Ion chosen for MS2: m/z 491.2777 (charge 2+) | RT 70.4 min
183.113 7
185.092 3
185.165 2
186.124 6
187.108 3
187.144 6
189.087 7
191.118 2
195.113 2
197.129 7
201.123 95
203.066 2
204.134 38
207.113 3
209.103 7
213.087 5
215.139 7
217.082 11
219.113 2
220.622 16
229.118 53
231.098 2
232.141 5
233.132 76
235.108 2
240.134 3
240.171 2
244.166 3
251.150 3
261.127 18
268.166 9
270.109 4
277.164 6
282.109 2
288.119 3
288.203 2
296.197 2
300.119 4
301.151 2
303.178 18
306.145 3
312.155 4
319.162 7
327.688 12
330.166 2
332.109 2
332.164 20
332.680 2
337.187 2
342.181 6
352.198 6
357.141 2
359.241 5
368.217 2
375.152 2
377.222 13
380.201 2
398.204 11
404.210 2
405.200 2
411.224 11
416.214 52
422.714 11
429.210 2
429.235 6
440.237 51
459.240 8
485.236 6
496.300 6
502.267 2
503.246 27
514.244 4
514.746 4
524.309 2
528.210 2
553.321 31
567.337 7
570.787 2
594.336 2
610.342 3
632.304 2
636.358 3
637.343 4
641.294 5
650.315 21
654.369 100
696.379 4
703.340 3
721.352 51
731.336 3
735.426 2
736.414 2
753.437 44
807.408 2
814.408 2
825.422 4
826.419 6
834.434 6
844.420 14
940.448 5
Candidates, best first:
- DLVTIHAGR - very high
Mods: none; Error: +0.5 ppm; Backbone bonds with an ion: 6 of 8; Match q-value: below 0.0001; Observed mass: 980.541 Da; Order not shown by the fragments: D1-L2, G8-R9
Peak annotations: [(232.141, "y2"), (303.178, "y3"), (440.237, "y4"), (220.622, "y4 2+"), (553.321, "y5"), (277.164, "y5 2+"), (654.369, "y6"), (327.688, "y6 2+"), (753.437, "y7"), (377.222, "y7 2+"), (229.118, "b2"), (429.235, "b4"), (636.358, "y6-H2O"), (637.343, "y6-NH3"), (735.426, "y7-H2O"), (736.414, "y7-NH3"), (368.217, "y7-H2O 2+"), (411.224, "b4-H2O"), (524.309, "b5-H2O"), (201.123, "a2"), (187.144, "int(TI-CO)"), (197.129, "int(TI-H2O)"), (209.103, "int(HA)"), (215.139, "int(TI)"), (251.150, "int(IH)"), (352.198, "int(TIH)")]
Looks chimeric with: M(+15.99)IAFSPDGK [z=2] - y2 204.134, b2 261.127, y3 319.162, b3 332.164, y4 416.214, y5 503.246, y6 650.315, y7 721.352, y8 834.434

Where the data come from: Sample species: Chlorobaculum tepidum TLS. Proteins were subjected to digestion with trypsin. For these spectra the fragmentation method was HCD.